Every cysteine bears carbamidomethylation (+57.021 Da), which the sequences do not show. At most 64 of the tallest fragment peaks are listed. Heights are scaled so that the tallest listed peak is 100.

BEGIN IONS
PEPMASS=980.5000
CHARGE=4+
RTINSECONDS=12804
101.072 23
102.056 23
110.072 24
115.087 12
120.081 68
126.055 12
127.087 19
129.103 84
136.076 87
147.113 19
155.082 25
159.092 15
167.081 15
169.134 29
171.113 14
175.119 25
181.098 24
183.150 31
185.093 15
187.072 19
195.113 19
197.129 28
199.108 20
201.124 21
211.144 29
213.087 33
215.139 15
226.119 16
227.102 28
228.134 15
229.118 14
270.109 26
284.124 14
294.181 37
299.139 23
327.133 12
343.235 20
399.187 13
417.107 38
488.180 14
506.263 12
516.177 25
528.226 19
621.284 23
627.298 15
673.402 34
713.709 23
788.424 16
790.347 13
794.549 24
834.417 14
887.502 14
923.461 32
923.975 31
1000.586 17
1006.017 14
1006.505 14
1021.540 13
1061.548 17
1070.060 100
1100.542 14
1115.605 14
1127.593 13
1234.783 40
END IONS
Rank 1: GPDPSSPAFRIEDANLIPPVPDDKFQDLVDAVRAEK (confidence 90%)
Chemical formula: C174H272N46O57; Monoisotopic mass: 3917.9799 Da; Protein: Thrombospondin-1 (THBS1, P07996); Residues: 51-86; Taxon: Homo sapiens; Stretches of unproven order: G1-P2, P4-L16, P19-V20, P21-Q26, A31-E35
Annotated peaks: Imm-Q 101.072; Imm-E 102.056; Imm-F 120.081; a2 127.087; y1-18 129.103; y1 147.113; b2 155.082; b3 270.109; internal-PPV 294.181; internal-PPVPD 506.263; internal-PPVPDD 621.284; y6 673.402; y19^3 713.709; y7 788.424; b16^2 834.417; y8 887.502; y16^2 923.461; y9 1000.586; y18^2 1021.540; y19-17^2 1061.548; y19^2 1070.060; y10 1115.605

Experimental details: Species sampled: Homo sapiens. Sample conditions: material: peripheral blood mononuclear cells; treatment: untreated control; extract: nuclear proteins; method: Q Exactive LC-MS/MS. Digestion of the proteins employed trypsin. Fragmentation type: HCD.